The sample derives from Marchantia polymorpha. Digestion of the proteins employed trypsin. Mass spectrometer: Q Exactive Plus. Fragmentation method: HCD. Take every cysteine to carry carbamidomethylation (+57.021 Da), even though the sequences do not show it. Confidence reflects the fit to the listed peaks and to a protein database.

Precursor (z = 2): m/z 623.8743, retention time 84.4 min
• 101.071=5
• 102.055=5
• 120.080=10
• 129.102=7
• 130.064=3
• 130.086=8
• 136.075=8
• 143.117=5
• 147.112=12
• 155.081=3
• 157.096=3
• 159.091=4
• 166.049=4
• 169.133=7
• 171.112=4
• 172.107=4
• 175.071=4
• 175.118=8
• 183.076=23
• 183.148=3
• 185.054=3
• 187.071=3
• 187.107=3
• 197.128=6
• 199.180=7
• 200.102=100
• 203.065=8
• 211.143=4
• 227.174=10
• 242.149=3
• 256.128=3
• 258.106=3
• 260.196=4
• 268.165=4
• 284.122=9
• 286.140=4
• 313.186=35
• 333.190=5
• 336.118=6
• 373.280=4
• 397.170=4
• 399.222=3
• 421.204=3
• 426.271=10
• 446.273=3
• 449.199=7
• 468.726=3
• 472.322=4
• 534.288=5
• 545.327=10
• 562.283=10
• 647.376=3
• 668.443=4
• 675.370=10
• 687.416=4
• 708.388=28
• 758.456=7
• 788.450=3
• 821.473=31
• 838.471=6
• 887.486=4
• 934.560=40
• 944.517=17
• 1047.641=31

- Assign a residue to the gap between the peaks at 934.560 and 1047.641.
  A gap of 113.081 fits leucine or isoleucine (L/I), residue mass 113.084.

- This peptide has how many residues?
  11 residues in total.

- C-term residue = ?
  Lysine (K).

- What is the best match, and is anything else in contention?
  1) AQILIYGDLIK: high, 99%

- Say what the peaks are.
  b2 at 200.102, y8 at 934.560, b3 at 313.186, y9 at 1047.641, y7 at 821.473, y6 at 708.388, b2-NH3 at 183.076, y1 at 147.112, b4 at 426.271, y5 at 545.327, int. IL at 227.174, immonium Y at 136.075, y1-NH3 at 130.086, int. IYGD at 449.199, int. IL-CO at 199.180, y1-H2O at 129.102, int. YGD at 336.118, immonium Q at 101.071, a2 at 172.107, y2 at 260.196, y3 at 373.280, int. GDL at 286.140, int. QI at 242.149, int. GDLI at 399.222

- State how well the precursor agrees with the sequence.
  Theory gives m/z 623.8739; the error is then +0.6 ppm.